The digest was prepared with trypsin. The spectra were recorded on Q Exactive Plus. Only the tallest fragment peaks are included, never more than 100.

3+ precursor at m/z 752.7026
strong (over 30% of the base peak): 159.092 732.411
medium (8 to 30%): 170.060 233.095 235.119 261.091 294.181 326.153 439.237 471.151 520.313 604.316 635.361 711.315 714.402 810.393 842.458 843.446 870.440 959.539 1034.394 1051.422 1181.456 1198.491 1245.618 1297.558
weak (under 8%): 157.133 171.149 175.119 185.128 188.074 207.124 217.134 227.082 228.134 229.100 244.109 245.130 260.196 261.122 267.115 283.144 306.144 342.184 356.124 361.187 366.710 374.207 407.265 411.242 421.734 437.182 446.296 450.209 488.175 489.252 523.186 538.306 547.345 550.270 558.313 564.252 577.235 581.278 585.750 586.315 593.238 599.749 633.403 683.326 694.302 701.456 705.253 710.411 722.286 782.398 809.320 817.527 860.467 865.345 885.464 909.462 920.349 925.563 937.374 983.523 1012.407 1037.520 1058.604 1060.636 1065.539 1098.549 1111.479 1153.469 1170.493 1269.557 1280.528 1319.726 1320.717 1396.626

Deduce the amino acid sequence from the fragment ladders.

Precursor: m/z 752.7026; charge: 3+; neutral mass: 2255.086 Da.

y series, C-terminal residue first, counted from water plus a proton (19.018):
y2 294.181: +275.163 = perhaps F + K (order unknown)
y3 407.265: +113.084 = L/I
y4 538.306: +131.041 = M
y5 635.361: +97.055 = P
y6 732.411: +97.050 = P
y7 860.467: +128.056 = Q
y8 959.539: +99.072 = V
y9 1058.604: +99.065 = V
y(n) 1319.726: +261.122 = perhaps F + N (order unknown)
From the last y ion up to MH+: 936.37 = a gap (residues unknown)

The b-ion series, read from the N-terminus, with a start of 1.007 (one proton):
b2 244.109: +243.102 = perhaps D + Q, or E + N, or G + W (order unknown)
b4 488.175: +244.066 = perhaps D + E (order unknown)
b6 722.286: +234.111 = perhaps A + Y, or F + S, or H + P (order unknown)
b7 809.320: +87.034 = S
b8 937.374: +128.054 = Q
b(n) 1051.422: +114.048 = tentatively N, or G + G
b(n) 1198.491: +147.069 = F
b(n) 1297.558: +99.067 = V
b(n) 1396.626: +99.068 = V

Sequence with mass gaps: <gap 243.102><gap 244.066><gap 234.111>SQ<gap 114.048>FVVQPPML<gap 275.163>. Mass does not tell L from I, so L stands for either.

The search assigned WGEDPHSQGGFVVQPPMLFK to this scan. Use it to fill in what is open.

243.102 Da is WG, whose residues add up to 243.101.
244.066 Da is ED, whose residues add up to 244.070.
234.111 Da is PH, whose residues add up to 234.112.
114.048 Da is GG, whose residues add up to 114.043.
275.163 Da is FK, whose residues add up to 275.163.
Whole peptide: calculated 2255.083 Da, measured 2255.086.

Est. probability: 99%
Fragment annotation: 159.092: Imm-W, 207.124: internal-PH-28, 228.134: internal-VQ, 229.100: internal-PM, 235.119: internal-PH, 244.109: b2, 245.130: internal-ML, 294.181: y2, 326.153: internal-PPM, 342.184: internal-PML, 361.187: internal-GGFV, 366.710: y6^2, 407.265: y3, 439.237: internal-PPML, 450.209: internal-PHSQ, 488.175: b4, 489.252: internal-PMLF, 538.306: y4, 564.252: internal-PHSQGG, 599.749: b11^2, 635.361: y5, 722.286: b6, 732.411: y6, 809.320: b7, 843.446: y7-17, 860.467: y7, 920.349: b8-17, 937.374: b8, 959.539: y8, 1034.394: b10-17, 1051.422: b10, 1058.604: y9, 1170.493: a11, 1181.456: b11-17, 1198.491: b11, 1269.557: a12, 1280.528: b12-17, 1297.558: b12, 1319.726: y12, 1396.626: b13